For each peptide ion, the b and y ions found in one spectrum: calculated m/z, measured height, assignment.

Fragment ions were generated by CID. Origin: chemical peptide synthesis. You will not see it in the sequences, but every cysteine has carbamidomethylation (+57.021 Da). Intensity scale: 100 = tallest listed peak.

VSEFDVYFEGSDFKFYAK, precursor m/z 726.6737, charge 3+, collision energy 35
402.226	1	y6^2+
463.219	2	b4
531.766	2	y9^2+
578.246	4	b5
596.288	3	y10^2+
656.377	1	y5
669.822	6	y11^2+
677.314	4	b6
751.354	25	y12^2+
800.888	9	y13^2+
803.445	1	y6
840.377	2	b7
858.401	32	y14^2+
899.404	18	b15^2+
918.472	1	y7
931.935	64	y15^2+
980.936	11	b16^2+
987.446	6	b8
996.457	100	y16^2+
1016.454	2	b17^2+
1039.973	72	y17^2+
1062.526	1	y9

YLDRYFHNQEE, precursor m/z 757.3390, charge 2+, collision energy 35
277.103	2	y2
392.182	2	b3
405.162	2	y3
498.240	10	b7^2+
519.205	11	y4
548.283	8	b4
555.262	35	b8^2+
561.752	12	y8^2+
619.265	99	y9^2+
656.263	36	y5
675.807	16	y10^2+
683.812	100	b10^2+
711.346	15	b5
803.332	9	y6
858.414	61	b6
966.395	5	y7
995.473	88	b7
1109.516	29	b8
1122.496	4	y8
1237.523	9	y9

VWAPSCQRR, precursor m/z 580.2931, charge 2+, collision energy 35
175.119	23	y1
286.155	100	b2
353.674	2	y5^2+
357.192	32	b3
402.201	91	y6^2+
437.719	93	y7^2+
454.245	5	b4
459.279	9	y3
493.237	9	b8^2+
530.759	73	y8^2+
541.277	5	b5
619.309	5	y4
701.308	5	b6
706.341	5	y5
803.394	36	y6
829.366	2	b7
874.431	18	y7
985.467	57	b8

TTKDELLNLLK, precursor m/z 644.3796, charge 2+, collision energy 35
203.103	2	b2
260.197	6	y2
331.198	2	b3
357.250	6	y6^2+
373.281	6	y3
446.225	8	b4
458.243	2	b8^2+
479.284	2	y8^2+
487.324	15	y4
514.785	6	b9^2+
543.332	100	y9^2+
571.327	3	b10^2+
575.267	8	b5
593.856	20	y10^2+
600.408	17	y5
688.351	6	b6
713.492	16	y6
801.435	10	b7
842.535	18	y7
915.478	8	b8
957.562	63	y8
1028.562	11	b9
1085.656	17	y9
1141.646	12	b10